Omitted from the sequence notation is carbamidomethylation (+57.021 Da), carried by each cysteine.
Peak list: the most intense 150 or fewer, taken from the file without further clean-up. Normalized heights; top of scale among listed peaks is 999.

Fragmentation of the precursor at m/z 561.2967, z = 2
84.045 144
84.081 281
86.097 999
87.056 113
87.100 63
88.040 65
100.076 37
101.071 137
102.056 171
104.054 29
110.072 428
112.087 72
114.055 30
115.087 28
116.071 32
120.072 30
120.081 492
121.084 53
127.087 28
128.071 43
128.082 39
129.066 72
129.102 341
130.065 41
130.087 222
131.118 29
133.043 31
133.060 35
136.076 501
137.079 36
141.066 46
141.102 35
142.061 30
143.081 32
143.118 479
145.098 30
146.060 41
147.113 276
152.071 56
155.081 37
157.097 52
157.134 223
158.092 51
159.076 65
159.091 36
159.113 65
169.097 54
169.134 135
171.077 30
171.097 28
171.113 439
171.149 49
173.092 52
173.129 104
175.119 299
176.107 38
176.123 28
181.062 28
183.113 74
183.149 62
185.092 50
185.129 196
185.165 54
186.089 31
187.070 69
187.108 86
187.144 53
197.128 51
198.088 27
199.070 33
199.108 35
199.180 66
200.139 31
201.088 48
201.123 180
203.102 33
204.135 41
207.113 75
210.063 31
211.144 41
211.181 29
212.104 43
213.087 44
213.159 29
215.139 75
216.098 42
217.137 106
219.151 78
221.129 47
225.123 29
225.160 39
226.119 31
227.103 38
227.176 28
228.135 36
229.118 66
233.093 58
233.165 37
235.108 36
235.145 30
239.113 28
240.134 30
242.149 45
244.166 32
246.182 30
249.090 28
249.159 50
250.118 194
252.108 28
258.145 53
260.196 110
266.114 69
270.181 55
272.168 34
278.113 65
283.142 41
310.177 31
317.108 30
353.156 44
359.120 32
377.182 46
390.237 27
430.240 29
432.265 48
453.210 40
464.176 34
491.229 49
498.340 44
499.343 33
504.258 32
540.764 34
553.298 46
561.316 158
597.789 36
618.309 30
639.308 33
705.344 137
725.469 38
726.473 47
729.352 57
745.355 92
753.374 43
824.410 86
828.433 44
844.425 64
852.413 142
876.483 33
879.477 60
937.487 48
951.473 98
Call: AVVFSNDELK
ID confidence: 0.98
Calculated monoisotopic mass: 1120.5764 Da | Matched intensity: 39% | Backbone bonds with an ion: 6 of 9 | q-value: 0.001 | From protein: TEP1-F (tep-1, Q7YTU0) | Taxon: Caenorhabditis elegans | Neutral mass: 1120.579 Da
Ions assigned: 84.05 is immonium E-18, 84.08 is immonium K-17, 86.10 is immonium L/I, 87.06 is immonium N, 87.10 is immonium L/I M+1, 88.04 is immonium D, 102.06 is immonium E, 120.08 is immonium F, 121.08 is immonium F M+1, 129.10 is y1-18, 130.09 is y1-17, 143.12 is a2, 147.11 is y1, 171.11 is b2, 260.20 is y2, 270.18 is b3, 317.11 is int. SND, 359.12 is int. NDE, 464.18 is int. FSND, 618.31 is y5, 705.34 is y6, 852.41 is y7, 951.47 is y8

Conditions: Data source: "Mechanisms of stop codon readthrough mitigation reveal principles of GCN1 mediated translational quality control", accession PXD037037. Species listed for the study: Caenorhabditis elegans and Homo sapiens. Digested with trypsin. Precursors were fragmented using HCD; instrument: Q Exactive HF.